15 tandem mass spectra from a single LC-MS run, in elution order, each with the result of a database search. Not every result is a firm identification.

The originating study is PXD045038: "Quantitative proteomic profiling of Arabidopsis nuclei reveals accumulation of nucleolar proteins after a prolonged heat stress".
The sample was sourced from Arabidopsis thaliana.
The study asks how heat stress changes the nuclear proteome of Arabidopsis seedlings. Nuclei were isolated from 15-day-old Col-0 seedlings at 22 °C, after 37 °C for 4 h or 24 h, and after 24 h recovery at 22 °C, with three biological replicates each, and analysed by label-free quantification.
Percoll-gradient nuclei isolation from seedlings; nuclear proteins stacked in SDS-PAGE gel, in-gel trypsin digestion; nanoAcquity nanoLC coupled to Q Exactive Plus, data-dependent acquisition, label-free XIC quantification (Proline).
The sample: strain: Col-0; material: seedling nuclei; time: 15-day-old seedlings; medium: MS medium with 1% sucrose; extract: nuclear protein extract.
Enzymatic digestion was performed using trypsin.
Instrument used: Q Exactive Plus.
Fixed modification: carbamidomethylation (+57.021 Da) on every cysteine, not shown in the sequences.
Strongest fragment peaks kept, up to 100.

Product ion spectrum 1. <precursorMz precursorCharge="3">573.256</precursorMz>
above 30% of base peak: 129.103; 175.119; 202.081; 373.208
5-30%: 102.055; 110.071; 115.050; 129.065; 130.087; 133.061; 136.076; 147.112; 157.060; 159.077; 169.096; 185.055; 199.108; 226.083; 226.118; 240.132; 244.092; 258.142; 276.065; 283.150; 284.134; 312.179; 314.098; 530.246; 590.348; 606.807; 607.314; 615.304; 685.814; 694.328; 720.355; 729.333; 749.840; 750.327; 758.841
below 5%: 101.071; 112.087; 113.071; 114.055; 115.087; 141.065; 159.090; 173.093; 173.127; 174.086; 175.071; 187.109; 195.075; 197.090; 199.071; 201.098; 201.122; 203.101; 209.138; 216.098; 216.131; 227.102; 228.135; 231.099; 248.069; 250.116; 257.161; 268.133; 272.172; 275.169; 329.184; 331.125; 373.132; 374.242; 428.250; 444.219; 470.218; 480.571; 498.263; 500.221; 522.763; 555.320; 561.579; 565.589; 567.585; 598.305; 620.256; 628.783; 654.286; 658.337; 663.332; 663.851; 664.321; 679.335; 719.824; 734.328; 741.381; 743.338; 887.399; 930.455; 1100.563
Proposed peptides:
  SNENEEKNDKW[Dioxidation]HR (good, 90%)
What each peak is:
102.06,immonium E
110.07,immonium H
112.09,immonium R-NH3
159.09,immonium W
174.09,a2
175.12,y1
185.06,b2-NH3
202.08,b2
312.18,y2
314.10,b3-NH3
331.13,b3
373.13,int ENE
530.25,y3
567.59,parent-NH3^3+
628.78,y9-NH3^2+
658.34,y4
685.81,y10-NH3^2+
694.33,y10^2+
749.84,y11-H2O^2+
750.33,y11-NH3^2+
758.84,y11^2+
887.40,y6

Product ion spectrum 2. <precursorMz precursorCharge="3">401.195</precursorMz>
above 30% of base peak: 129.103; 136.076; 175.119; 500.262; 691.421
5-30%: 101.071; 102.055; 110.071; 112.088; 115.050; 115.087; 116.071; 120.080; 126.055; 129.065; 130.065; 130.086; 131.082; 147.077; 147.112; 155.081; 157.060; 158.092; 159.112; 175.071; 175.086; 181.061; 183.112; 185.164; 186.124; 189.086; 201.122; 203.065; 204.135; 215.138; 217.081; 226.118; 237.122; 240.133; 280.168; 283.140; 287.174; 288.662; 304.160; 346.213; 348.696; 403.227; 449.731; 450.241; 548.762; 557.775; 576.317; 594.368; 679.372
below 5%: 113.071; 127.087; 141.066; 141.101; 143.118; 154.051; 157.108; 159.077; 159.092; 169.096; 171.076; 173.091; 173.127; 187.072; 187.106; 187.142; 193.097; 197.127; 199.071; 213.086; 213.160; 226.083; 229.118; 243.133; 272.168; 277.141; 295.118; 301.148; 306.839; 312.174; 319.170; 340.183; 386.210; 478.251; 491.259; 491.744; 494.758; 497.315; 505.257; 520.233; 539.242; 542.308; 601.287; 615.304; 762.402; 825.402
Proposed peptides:
  SDTW[Oxidation]HRVER (fair, 75%)
What each peak is:
102.06,immonium E
110.07,immonium H
112.09,immonium R-NH3
157.11,y1-H2O
158.09,y1-NH3
159.09,immonium W
175.07,a2
175.12,y1
203.07,b2
280.17,y4^2+
304.16,y2
340.18,y5-NH3^2+
348.70,y5^2+
403.23,y3
449.73,y6^2+
491.26,y7-H2O^2+
491.74,y7-NH3^2+
500.26,y7^2+
542.31,y4-NH3
548.76,y8-H2O^2+
557.78,y8^2+
601.29,parent^2+
679.37,y5-NH3

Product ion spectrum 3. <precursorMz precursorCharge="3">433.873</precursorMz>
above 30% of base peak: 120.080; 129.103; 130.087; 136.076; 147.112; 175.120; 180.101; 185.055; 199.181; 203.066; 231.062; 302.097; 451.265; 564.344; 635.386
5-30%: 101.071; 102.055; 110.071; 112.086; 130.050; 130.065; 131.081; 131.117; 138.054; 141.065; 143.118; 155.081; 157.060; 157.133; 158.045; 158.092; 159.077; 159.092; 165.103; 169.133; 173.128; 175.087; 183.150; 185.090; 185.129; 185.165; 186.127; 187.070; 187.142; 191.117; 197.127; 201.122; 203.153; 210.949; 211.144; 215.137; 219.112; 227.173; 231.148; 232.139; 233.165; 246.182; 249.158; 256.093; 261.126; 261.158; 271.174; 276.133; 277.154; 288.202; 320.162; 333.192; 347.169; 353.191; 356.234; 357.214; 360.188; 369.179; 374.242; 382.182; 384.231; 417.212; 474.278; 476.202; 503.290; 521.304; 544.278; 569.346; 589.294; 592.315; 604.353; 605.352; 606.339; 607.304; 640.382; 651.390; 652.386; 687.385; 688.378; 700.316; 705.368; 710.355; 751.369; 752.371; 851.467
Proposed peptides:
  DDAM[Oxidation]KW[Oxidation]FQVK (fair, 70%)
What each peak is:
101.07,immonium Q
120.08,immonium F
129.10,y1-H2O
130.09,y1-NH3
147.11,y1
159.09,immonium W
203.07,a2
231.06,b2
246.18,y2
261.16,y4^2+
302.10,b3
357.21,y3-NH3
374.24,y3
521.30,y4
851.47,y6

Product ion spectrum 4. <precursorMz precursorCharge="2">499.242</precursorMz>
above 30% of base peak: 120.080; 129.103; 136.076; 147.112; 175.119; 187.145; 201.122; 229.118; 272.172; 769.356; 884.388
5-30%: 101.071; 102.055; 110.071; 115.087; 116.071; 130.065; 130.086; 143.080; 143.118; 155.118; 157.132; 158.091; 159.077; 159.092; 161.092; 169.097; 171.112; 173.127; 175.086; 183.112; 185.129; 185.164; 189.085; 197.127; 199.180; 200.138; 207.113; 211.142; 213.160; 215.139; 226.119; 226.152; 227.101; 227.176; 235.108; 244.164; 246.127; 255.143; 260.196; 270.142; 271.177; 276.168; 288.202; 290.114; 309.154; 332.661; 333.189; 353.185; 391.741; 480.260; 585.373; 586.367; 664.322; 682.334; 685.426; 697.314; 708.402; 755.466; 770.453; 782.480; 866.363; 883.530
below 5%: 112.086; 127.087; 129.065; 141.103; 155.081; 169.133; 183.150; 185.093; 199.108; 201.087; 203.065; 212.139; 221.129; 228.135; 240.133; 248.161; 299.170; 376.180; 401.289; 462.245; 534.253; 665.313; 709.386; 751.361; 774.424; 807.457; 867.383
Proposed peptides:
  IDSW[Oxidation]FGTR (good, 90%)
What each peak is:
112.09,immonium R-NH3
120.08,immonium F
158.09,y1-NH3
159.09,immonium W
175.12,y1
201.12,a2
229.12,b2
276.17,y2
332.66,y5-H2O^2+
333.19,y3
376.18,y6-H2O^2+
462.25,y4-H2O
480.26,y4
664.32,y5-H2O
665.31,y5-NH3
682.33,y5
751.36,y6-H2O
769.36,y6
884.39,y7

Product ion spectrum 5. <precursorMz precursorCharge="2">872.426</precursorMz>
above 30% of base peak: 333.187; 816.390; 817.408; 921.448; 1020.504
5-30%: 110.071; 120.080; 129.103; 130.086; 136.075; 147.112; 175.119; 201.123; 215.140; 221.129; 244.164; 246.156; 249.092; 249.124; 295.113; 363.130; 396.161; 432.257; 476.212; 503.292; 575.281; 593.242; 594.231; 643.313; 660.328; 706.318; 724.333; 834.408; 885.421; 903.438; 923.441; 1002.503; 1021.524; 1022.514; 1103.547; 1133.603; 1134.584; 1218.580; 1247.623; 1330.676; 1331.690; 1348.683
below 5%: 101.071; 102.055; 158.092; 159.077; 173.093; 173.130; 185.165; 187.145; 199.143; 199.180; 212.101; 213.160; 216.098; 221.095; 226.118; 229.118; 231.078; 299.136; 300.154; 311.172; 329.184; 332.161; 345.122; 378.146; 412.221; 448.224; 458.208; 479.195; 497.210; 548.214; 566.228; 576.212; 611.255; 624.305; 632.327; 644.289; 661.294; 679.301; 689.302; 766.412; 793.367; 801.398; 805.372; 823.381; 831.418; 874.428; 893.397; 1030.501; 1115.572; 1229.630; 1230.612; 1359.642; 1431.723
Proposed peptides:
  TFM[Oxidation]TNLVSW[Oxidation]EAVSAR (good, 90%)
What each peak is:
102.06,immonium E
120.08,immonium F
158.09,y1-NH3
159.08,int SA
175.12,y1
185.17,int LV-CO
213.16,int LV
216.10,int TN
221.10,int M[Oxidation]T-CO
221.13,a2
231.08,int M[Oxidation]T-H2O
246.16,y2
249.09,int M[Oxidation]T
249.12,b2
295.11,int FM[Oxidation]
300.15,int EAV
311.17,int TNL-H2O
329.18,int TNL
332.16,b3-CH4SO
333.19,y3
378.15,b3-H2O
396.16,b3
432.26,y4
479.20,b4-H2O
497.21,b4
503.29,y5
593.24,b5-H2O
594.23,b5-NH3
611.26,b5
632.33,y6
706.32,b6-H2O
724.33,b6
816.39,y7-H2O
834.41,y7
893.40,b8-NH3
903.44,y8-H2O
921.45,y8
1002.50,y9-H2O
1020.50,y9
1115.57,y10-H2O
1133.60,y10
1229.63,y11-H2O
1230.61,y11-NH3
1247.62,y11
1330.68,y12-H2O
1331.69,y12-H2O isotope
1348.68,y12
1431.72,y13-CH4SO

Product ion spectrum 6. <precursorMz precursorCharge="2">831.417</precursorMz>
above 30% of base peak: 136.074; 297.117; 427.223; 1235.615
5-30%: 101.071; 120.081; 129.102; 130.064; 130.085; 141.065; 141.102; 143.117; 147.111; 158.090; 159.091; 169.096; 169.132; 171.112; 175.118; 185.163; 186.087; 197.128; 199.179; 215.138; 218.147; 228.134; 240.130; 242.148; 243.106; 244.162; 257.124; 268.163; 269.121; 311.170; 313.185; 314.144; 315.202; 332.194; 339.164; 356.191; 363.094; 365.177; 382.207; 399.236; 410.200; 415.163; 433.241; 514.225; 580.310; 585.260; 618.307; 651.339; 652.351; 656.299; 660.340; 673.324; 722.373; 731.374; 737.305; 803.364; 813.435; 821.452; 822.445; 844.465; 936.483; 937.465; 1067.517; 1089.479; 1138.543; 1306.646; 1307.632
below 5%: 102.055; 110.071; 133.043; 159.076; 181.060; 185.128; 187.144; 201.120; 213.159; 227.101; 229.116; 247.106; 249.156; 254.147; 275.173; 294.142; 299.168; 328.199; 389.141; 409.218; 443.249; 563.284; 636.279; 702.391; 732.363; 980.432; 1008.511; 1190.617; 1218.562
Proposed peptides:
  GLANAPAMDVAAFTNAK (firm, 99%)
What each peak is:
120.08,immonium F
129.10,y1-H2O
130.09,y1-NH3
141.10,int AP-CO
143.12,a2
147.11,y1
158.09,int AN-CO
169.10,int AP
171.11,b2
185.13,int LA
186.09,int AN
201.12,y2-NH3
218.15,y2
242.15,b3
257.12,int ANA
299.17,int LAN
328.20,a4
332.19,y3
339.16,b4-NH3
356.19,b4
399.24,a5
409.22,b5-H2O
410.20,b5-NH3
415.16,int PAMD
427.22,b5
433.24,y4
563.28,y5-NH3
580.31,y5
618.31,y12^2+
651.34,y6
722.37,y7
821.45,y8
936.48,y9
1067.52,y10
1138.54,y11
1218.56,y12-NH3
1235.62,y12
1306.65,y13

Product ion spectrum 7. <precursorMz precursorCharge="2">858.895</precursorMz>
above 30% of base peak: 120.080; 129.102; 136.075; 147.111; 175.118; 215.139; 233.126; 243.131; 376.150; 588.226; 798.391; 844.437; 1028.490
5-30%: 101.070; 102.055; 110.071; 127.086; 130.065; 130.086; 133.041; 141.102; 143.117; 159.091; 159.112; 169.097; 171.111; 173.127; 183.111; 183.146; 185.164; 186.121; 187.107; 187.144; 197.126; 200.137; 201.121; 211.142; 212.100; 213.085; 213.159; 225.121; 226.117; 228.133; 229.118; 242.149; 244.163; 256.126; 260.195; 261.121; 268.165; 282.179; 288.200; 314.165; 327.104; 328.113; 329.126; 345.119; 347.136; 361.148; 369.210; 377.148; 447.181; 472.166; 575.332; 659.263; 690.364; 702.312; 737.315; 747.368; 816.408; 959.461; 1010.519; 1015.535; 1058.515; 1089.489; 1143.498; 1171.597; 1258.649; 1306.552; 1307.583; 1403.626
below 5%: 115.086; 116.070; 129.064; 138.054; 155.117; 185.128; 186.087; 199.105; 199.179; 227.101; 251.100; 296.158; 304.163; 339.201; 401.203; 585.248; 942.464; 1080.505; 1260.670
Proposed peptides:
  ELAPYDPDW[Oxidation]YYIR (fair, 70%)
What each peak is:
102.06,a1
136.08,immonium Y
159.09,immonium W
175.12,y1
215.14,a2
225.12,b2-H2O
243.13,b2
282.18,int LAP
288.20,y2
296.16,b3-H2O
314.17,b3
328.11,int DPD
376.15,int PYD
447.18,int APYD
588.23,int PYDPD
702.31,y10^2+
816.41,y5
1028.49,y7
1143.50,y8
1306.55,y9
1403.63,y10

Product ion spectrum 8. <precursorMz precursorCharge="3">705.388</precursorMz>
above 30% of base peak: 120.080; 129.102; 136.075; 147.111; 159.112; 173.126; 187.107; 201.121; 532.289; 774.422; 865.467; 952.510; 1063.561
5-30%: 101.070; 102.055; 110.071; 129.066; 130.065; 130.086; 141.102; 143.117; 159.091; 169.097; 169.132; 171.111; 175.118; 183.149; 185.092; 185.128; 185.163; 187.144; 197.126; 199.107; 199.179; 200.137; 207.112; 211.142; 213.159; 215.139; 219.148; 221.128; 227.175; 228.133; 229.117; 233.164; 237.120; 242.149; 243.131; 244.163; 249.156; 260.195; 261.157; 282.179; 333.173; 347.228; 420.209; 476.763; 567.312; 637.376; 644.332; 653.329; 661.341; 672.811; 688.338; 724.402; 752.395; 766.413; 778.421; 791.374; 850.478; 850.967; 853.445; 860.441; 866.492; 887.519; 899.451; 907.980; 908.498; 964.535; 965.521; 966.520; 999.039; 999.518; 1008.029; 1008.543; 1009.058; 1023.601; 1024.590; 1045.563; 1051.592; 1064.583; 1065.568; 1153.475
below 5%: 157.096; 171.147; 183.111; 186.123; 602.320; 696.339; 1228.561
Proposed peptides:
  VSLNGRPLN[Deamidated]VPTSGNFLSIK (tentative, 55%)
  VSLN[Deamidated]GRPLNVPTSGNFLSIK (tentative, 45%)
What each peak is under the best match:
120.08,immonium F
129.10,y1-H2O
130.09,y1-NH3
147.11,y1
159.11,a2
169.10,b2-H2O
187.11,b2
260.20,y2
282.18,b3-H2O
347.23,y3
476.76,b9^2+
532.29,y10^2+
724.40,b7
850.97,y16^2+
865.47,y8
907.98,y17^2+
952.51,b9
964.54,y18^2+
966.52,y9
999.04,y19-H2O^2+
999.52,y19-NH3^2+
1008.03,y19^2+
1045.56,y10-H2O
1051.59,b10
1063.56,y10

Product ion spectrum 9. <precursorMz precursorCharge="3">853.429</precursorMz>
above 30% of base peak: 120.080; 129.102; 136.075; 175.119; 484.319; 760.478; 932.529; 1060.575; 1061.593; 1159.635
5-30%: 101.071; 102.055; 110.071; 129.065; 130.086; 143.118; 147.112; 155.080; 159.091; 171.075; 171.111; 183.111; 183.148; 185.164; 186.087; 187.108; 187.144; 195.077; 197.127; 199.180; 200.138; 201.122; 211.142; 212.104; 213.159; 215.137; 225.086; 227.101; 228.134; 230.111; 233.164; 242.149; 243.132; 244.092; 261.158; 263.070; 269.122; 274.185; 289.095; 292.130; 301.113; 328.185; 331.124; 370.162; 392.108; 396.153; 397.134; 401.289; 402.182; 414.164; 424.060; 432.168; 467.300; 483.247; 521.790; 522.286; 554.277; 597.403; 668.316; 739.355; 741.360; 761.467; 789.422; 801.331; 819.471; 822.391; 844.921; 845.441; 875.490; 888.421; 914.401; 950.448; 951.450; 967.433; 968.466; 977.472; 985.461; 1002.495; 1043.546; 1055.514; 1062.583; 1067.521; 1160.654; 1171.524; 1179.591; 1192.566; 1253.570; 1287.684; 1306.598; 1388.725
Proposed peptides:
  AGDSTPE[Methyl]ELANATQVQGDYLPIVR (tentative, 45%)
  AGDSTPEE[Methyl]LANATQVQGDYLPIVR (tentative, 45%)
What each peak is under the best match:
101.07,a2
102.06,immonium E
129.07,b2
136.08,immonium Y
175.12,y1
183.15,int LP-CO
185.16,int IV-CO
186.09,int AN
200.14,int QV-CO
211.14,int LP
213.16,int IV
215.14,int EL-CO
228.13,int QV
230.11,int TQ
243.13,int EL
244.09,b3
274.19,y2
301.11,int QGD
331.12,b4
414.16,b5-H2O
432.17,b5
467.30,y4-NH3
484.32,y4
521.79,y9-H2O^2+
522.29,y9-NH3^2+
554.28,int PE[Methyl]ELA
597.40,y5
668.32,int PE[Methyl]ELAN
760.48,y6
801.33,b8
875.49,y7
914.40,b9
932.53,y8
967.43,b10-H2O
985.46,b10
1043.55,y9-NH3
1060.58,y9
1159.64,y10
1253.57,b13-H2O
1287.68,y11
1388.73,y12

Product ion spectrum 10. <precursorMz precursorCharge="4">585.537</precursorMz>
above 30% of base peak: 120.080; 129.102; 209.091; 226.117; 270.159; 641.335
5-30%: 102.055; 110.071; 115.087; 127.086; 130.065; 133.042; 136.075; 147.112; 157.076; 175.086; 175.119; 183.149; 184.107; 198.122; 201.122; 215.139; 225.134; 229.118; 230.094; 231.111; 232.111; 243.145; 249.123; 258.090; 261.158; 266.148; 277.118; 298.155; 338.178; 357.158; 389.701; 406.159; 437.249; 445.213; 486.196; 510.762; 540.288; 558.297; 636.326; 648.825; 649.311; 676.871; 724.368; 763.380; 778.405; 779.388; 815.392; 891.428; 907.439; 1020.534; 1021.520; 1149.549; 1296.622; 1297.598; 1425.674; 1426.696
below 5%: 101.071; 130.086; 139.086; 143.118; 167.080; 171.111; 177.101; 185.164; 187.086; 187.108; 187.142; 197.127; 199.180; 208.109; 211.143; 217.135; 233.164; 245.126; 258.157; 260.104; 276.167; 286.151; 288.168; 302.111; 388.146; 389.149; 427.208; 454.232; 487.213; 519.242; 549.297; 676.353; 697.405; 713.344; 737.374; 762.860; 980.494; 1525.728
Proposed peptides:
  NKW[Oxidation]IPCVEFELEHGFVYR (fair, 75%)
What each peak is:
102.06,immonium E
110.07,immonium H
120.08,immonium F
133.04,immonium C(cam)
136.08,immonium Y
175.12,y1
225.13,b2-H2O
226.12,b2-NH3
243.15,b2
338.18,y2
357.16,int PCV
388.15,int EFE-H2O
389.15,int CVE
389.70,y6^2+
406.16,int EFE
427.21,b3-H2O
437.25,y3
445.21,b3
454.23,y7^2+
486.20,int PCVE
510.76,y8^2+
519.24,int EFEL
540.29,b4-H2O
558.30,b4
641.34,y5
648.83,y10^2+
713.34,y11^2+
778.41,y6
815.39,b6
891.43,y14^2+
907.44,y7
1020.53,y8
1149.55,y9
1296.62,y10
1425.67,y11

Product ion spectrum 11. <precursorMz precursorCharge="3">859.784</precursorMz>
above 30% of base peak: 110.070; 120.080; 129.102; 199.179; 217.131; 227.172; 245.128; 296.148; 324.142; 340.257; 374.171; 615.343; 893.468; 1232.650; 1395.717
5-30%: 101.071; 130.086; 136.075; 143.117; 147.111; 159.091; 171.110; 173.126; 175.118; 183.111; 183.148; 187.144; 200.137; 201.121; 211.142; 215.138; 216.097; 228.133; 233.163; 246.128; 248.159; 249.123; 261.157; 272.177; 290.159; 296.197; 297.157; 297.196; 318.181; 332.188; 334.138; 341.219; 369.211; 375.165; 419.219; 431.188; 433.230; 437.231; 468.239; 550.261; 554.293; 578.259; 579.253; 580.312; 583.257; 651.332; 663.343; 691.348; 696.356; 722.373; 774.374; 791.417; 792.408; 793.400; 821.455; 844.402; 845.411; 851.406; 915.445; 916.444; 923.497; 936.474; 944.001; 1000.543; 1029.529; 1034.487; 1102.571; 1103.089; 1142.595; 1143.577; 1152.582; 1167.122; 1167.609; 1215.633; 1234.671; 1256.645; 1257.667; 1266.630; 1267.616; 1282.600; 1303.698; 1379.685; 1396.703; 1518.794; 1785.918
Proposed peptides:
  PFEGFLTPGLTNAPAKDVAAFTNAK (firm, 99%)
What each peak is:
120.08,immonium F
129.10,y1-H2O
130.09,y1-NH3
147.11,y1
200.14,y2-H2O
201.12,y2-NH3
217.13,a2
245.13,b2
318.18,int GFL
332.19,y3
334.14,int FEG
369.21,int LTPG
374.17,b3
431.19,b4
554.29,int PGLTNA
578.26,b5
580.31,y5
691.35,b6
722.37,y7
774.37,b7-H2O
792.41,b7
821.46,y8
893.47,y18^2+
936.47,y9
944.00,y19^2+
1000.54,y20^2+
1102.57,y22^2+
1142.60,b11-H2O
1167.12,y23^2+
1215.63,y12-NH3
1232.65,y12
1256.65,b12-H2O
1303.70,y13
1518.79,y15
1785.92,y18

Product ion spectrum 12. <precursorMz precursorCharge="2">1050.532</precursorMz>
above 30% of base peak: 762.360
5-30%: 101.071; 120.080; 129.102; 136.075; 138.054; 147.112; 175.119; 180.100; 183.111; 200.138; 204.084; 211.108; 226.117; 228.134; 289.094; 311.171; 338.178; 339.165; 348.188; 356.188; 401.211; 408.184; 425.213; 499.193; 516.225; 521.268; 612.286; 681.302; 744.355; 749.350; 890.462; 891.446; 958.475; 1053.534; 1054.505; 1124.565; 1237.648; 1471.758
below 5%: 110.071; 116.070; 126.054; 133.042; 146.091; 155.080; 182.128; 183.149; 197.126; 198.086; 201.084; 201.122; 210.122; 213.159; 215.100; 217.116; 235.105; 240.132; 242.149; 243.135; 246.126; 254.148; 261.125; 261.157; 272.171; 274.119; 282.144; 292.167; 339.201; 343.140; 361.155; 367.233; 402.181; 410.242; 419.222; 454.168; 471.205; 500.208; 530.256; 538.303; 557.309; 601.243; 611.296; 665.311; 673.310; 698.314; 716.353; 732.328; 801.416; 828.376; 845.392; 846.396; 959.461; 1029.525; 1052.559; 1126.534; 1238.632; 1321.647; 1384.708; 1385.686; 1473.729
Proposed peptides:
  QVQCISFIAYKPPSFTE[Methyl]A (good, 85%)
What each peak is:
101.07,a1
120.08,immonium F
133.04,immonium C(cam)
136.08,immonium Y
183.11,int IS-H2O
200.14,a2
201.12,int IS
210.12,b2-H2O
211.11,b2-NH3
215.10,y2-H2O
228.13,b2
261.16,int FI
282.14,int PPS
292.17,int YK
338.18,b3-H2O
339.17,b3-NH3
356.19,b3
361.16,int CIS
402.18,int QCI
410.24,int KPPS
499.19,b4-NH3
516.23,b4
611.30,b5-H2O
612.29,b5-NH3
665.31,y6
716.35,b6
744.36,y7-H2O
762.36,y7
801.42,b14-H2O^2+
845.39,b7-H2O
846.40,b7-NH3
890.46,y8
958.48,b8-H2O
959.46,b8-NH3
1029.53,b9-H2O
1053.53,y9
1124.57,y10
1237.65,y11
1321.65,b11-NH3
1384.71,y12
1471.76,y13

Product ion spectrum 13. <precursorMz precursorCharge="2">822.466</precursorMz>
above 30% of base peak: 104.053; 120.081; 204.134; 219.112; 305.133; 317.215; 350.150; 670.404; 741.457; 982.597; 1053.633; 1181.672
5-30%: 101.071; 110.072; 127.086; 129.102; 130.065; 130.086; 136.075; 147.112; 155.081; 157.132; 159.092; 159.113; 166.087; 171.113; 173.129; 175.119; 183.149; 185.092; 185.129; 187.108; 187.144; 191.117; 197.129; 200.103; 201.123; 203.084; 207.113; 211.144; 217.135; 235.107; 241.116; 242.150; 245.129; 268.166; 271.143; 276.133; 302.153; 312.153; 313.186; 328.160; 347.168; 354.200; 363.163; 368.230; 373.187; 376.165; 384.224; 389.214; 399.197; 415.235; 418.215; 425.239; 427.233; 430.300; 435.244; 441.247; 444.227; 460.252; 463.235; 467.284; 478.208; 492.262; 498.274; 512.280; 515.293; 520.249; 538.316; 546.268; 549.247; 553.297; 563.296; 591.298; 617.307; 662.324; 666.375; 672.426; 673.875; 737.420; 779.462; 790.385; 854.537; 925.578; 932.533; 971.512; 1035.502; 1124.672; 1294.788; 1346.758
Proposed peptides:
  FAMLGAAGAIAPE[Methyl]ILGK (good, 90%)
What each peak is:
104.05,immonium M
120.08,immonium F
129.10,y1-H2O
130.09,y1-NH3
147.11,y1
157.13,int AI-CO
171.11,int LG
185.13,int AI
187.11,y2-NH3
191.12,a2
200.10,int GAA
203.08,int AM
204.13,y2
217.14,int ML-CO
219.11,b2
241.12,int PE[Methyl]
242.15,int LGA
245.13,int ML
302.15,int MLG
312.15,int APE[Methyl]
313.19,int LGAA
317.22,y3
350.15,b3
354.20,int PE[Methyl]I
373.19,int AMLG
425.24,int IAPE[Methyl]
430.30,y4
463.24,b4
467.28,int PE[Methyl]IL
492.26,a5
520.25,b5
563.30,a6
591.30,b6
662.32,b7
670.40,y6
741.46,y7
790.39,b9
854.54,y8
925.58,y9
982.60,y10
1053.63,y11
1124.67,y12
1181.67,y13
1294.79,y14

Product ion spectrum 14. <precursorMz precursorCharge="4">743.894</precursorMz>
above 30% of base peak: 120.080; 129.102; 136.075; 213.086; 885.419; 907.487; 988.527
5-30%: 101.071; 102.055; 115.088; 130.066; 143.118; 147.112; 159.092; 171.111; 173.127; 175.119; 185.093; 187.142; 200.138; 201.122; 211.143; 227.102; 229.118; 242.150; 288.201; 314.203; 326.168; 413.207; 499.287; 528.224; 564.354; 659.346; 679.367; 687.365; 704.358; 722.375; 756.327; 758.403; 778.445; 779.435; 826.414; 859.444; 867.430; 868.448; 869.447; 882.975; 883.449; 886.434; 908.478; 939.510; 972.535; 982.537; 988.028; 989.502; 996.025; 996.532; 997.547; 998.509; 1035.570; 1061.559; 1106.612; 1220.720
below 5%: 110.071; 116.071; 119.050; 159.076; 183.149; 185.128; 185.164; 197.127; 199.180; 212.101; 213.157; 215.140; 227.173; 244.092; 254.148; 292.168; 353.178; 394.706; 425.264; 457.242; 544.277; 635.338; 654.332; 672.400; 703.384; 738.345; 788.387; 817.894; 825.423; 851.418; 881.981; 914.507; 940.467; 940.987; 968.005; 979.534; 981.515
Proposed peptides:
  KFE[Methyl]TLSYLPDLTDSELAKEVDYLIR (fair, 75%)
What each peak is:
102.06,immonium E
120.08,immonium F
136.08,immonium Y
175.12,y1
288.20,y2
326.17,int LPD
564.35,y4
679.37,y5
778.45,y6
826.41,y14^2+
882.98,y15^2+
883.45,b7
907.49,y7
940.47,y16^2+
996.53,b8
1035.57,y8
1106.61,y9

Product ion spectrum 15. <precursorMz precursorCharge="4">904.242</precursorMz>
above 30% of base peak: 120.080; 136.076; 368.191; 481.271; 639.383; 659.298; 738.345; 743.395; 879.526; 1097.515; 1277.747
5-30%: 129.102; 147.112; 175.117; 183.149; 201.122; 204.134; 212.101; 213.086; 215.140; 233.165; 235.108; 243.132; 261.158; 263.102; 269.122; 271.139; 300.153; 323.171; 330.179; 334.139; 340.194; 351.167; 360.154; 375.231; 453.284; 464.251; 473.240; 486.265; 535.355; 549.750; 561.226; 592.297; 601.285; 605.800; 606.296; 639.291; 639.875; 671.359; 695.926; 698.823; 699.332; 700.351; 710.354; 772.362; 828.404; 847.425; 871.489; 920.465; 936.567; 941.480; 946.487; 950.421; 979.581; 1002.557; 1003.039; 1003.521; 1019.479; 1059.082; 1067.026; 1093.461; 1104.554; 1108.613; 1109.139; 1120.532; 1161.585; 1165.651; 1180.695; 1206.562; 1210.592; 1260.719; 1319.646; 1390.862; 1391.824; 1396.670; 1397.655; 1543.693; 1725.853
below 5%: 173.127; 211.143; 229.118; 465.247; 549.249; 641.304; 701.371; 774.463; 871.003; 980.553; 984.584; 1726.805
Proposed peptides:
  FSD[Dehydrated]GHIVPDFIADFISIPNGVLPPVLKPGVDISR (fair, 80%)
What each peak is:
120.08,immonium F
173.13,int IS-CO
175.12,y1
183.15,int IP-CO
201.12,int IS
211.14,int IP
212.10,int PN
213.09,int PD
229.12,int DI
233.17,int FI-CO
235.11,b2
261.16,int FI
263.10,int DF
269.12,int PNG
271.14,int NGV
300.15,int IAD
334.14,int ADF
360.15,int PDF
368.19,int PNGV
375.23,y3
473.24,y4-NH3
535.36,int PPVLK
549.25,b10^2+
605.80,b11^2+
639.29,b6
639.38,y12^2+
641.30,b12^2+
659.30,int PDFIAD
695.93,y13^2+
698.82,b13^2+
738.35,b7
743.40,y7
772.36,b14^2+
871.00,y17-NH3^2+
871.49,y8
879.53,y17^2+
950.42,b9
979.58,y19^2+
984.58,y9
1097.52,b10
1180.70,y11
1210.59,b11
1260.72,y12-NH3
1277.75,y12
1390.86,y13
1396.67,b13
1543.69,b14
1725.85,b16-H2O